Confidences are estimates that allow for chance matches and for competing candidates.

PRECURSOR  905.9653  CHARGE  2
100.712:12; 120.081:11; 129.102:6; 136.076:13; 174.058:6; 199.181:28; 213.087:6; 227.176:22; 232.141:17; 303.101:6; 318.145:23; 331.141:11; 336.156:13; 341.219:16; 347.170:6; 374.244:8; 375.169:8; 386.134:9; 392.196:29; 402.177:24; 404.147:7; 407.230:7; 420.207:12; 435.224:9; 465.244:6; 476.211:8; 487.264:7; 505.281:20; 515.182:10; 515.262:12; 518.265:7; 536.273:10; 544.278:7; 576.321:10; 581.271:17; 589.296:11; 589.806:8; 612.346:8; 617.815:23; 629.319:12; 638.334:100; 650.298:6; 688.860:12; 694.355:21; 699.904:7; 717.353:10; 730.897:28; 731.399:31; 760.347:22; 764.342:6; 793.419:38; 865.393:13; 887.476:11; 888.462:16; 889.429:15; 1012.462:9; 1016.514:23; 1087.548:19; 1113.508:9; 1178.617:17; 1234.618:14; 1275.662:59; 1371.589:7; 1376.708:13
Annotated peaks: y6 (612.346), y9 +GFA (887.476), y12 +PGH (1178.617), y12++ (589.806), y13 +P (1275.662), y13++ (638.334), y14 +T (1376.708), y14++ (688.860), b3 +ATY (336.156), b4 +V (435.224), b5 +T (536.273), b3-H2O (318.145), b5-H2O (518.265), a4 (407.230), Imm-F (120.081), Imm-Y (136.076)
Candidate: ATYVTPPGHGFAPGPVSR - fairly confident, 90%
PTMs: none; Chemical formula: C83H123N23O23; Calculated monoisotopic mass: 1809.9162 Da; Precursor error: -0.1 ppm; Intensity explained: 33%; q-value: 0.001; Order not fixed by the main ion series: A1-Y3, P7-H9, G10-A12, P13-R18

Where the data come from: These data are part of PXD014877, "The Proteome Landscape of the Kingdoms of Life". Recorded for this sample: organism: Gallus gallus; fraction: high-pH fraction 7. Proteins were cut into peptides with trypsin. Measured on Q Exactive (HCD).